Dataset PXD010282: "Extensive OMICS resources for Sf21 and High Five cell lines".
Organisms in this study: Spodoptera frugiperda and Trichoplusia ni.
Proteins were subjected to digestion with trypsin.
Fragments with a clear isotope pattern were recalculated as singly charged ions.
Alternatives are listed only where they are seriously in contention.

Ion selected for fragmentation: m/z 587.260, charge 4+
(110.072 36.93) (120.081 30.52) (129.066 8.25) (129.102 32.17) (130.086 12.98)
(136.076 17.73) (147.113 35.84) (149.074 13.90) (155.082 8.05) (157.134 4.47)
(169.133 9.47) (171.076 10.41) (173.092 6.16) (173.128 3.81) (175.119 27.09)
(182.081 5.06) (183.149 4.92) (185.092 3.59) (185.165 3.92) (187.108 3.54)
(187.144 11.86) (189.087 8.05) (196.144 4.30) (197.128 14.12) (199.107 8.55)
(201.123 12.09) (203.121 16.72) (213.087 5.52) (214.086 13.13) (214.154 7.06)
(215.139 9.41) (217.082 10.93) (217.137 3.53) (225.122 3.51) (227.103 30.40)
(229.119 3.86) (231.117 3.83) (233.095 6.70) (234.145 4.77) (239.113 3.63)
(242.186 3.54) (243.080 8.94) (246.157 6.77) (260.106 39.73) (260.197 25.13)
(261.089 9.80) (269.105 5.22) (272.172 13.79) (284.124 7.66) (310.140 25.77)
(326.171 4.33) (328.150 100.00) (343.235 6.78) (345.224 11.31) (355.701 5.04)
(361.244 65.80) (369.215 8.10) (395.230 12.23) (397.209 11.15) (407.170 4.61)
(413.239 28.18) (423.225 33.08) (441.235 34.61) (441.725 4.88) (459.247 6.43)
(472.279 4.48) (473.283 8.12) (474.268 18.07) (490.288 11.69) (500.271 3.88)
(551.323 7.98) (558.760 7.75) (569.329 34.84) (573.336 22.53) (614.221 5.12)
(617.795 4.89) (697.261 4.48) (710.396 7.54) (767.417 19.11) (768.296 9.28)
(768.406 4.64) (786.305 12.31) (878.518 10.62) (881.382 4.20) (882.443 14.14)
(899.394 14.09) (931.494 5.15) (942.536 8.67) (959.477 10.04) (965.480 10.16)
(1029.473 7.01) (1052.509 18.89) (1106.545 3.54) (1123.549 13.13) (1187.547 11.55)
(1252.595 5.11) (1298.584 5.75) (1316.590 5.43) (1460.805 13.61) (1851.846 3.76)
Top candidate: TDEMHTALMEASM[+15.9949]DGHVEVAR
Confidence: 99%
PTMs: oxidation on M13
Calculated monoisotopic mass: 2345.0086 Da
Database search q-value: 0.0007
Precursor neutral mass: 2345.011 Da
Fragment matches:
Imm-H	110.07
y1	175.12
y5	573.34
y7	767.42
y10-CH4SO	1052.51
y4	474.27
y8	882.44
b8	899.39
y11-CH4SO	1123.55
b7	786.31
y11	1187.55
y3	345.22
b2	217.08
y9-CH4SO	965.48
b7-H2O	768.30
a2	189.09
y10++	558.76
y6	710.40
y9	1029.47
y2	246.16
y12-H2O	1298.58
y12	1316.59
b5	614.22
y12-CH4SO	1252.60
y6++	355.70
y8++	441.73
b6-H2O	697.26
b8-H2O	881.38
y17-H2O	1851.85